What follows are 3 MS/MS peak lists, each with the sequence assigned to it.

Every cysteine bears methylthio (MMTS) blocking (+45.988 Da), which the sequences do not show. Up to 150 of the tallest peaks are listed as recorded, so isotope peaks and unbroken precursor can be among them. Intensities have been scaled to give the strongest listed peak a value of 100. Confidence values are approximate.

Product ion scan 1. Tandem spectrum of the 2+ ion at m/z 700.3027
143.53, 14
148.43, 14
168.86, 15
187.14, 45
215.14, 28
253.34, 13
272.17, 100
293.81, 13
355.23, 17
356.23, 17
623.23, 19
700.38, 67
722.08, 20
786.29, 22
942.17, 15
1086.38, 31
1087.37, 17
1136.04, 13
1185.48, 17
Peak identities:
mz,ion
272.17,y2
623.23,y5
786.29,y6
1086.38,y9
1185.48,y10
215.14,b2
187.14,a2
Putative IDs: {"TLVDNAYSCDPR": "90%"}
Bonds covered: 5 of 11 | Observed mass: 1398.591 Da | Order not shown by the fragments: T1-L2, D4-A6, S8-D10, P11-R12

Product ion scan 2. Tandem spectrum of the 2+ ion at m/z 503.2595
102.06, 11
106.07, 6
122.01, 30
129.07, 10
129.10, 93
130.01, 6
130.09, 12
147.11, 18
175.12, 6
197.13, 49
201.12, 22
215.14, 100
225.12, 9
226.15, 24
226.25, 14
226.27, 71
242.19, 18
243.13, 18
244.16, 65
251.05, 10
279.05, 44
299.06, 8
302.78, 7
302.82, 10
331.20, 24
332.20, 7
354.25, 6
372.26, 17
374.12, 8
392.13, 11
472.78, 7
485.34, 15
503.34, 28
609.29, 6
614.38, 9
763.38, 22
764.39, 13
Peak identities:
mz,ion
147.11,y1
244.16,y2
372.26,y3
485.34,y4
614.38,y5
763.38,y6
243.13,b2
392.13,b3
129.10,y1-H2O
130.09,y1-NH3
226.15,y2-H2O
354.25,y3-H2O
225.12,b2-H2O
374.12,b3-H2O
102.06,a1
215.14,a2
242.19,LK internal
251.05,CE-CO internal
279.05,CE internal
764.39,y6 M+1
Putative IDs: {"ELCELKPK": "99%"}
Bonds covered: 6 of 7 | Observed mass: 1004.504 Da | Order not shown by the fragments: E1-L2

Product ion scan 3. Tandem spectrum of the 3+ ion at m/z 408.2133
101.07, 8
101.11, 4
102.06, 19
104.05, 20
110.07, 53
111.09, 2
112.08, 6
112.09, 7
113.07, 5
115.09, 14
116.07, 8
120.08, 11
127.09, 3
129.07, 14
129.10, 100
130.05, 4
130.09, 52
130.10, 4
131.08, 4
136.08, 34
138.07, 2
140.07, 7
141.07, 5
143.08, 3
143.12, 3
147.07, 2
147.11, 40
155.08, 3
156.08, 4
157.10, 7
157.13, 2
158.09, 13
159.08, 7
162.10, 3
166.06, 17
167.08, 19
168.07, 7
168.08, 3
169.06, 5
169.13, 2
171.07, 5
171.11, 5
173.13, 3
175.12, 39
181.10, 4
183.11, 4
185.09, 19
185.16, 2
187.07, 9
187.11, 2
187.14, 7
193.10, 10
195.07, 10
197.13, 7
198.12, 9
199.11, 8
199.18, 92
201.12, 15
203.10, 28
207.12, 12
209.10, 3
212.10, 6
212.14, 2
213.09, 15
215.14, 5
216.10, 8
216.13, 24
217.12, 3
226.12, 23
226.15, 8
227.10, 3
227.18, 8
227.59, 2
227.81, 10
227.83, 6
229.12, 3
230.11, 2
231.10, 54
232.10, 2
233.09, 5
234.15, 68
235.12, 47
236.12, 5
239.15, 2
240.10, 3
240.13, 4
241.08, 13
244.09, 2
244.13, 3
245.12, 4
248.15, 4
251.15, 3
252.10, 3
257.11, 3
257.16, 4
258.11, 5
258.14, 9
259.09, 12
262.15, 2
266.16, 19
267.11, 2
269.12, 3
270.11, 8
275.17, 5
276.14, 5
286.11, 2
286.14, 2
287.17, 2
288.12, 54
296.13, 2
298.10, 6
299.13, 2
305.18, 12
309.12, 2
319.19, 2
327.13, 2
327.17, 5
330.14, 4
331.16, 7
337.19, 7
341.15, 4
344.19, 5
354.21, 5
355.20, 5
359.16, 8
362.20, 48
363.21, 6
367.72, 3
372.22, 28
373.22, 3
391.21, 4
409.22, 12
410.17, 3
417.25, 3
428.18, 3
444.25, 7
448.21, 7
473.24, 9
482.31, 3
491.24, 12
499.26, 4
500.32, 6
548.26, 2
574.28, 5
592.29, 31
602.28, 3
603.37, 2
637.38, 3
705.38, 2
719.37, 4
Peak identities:
mz,ion
147.11,y1
275.17,y2
372.22,y3
500.32,y4
637.38,y5
319.19,y5++
367.72,y6++
229.12,b2
129.10,y1-H2O
130.09,y1-NH3
257.16,y2-H2O
258.14,y2-NH3
354.21,y3-H2O
355.20,y3-NH3
482.31,y4-H2O
201.12,a2
101.07,imm(Q)
101.11,imm(K)
102.06,imm(E)
104.05,imm(M)
110.07,imm(H)
130.10,y1-H2O M+1
Putative IDs: {"VEEMPHKPQK": "99%"}
Bonds covered: 7 of 9 | Observed mass: 1221.618 Da | Order not shown by the fragments: V1-E2, E3-M4

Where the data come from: Source species: Homo sapiens. Proteolysis: trypsin. Instrument used: Q Exactive HF-X.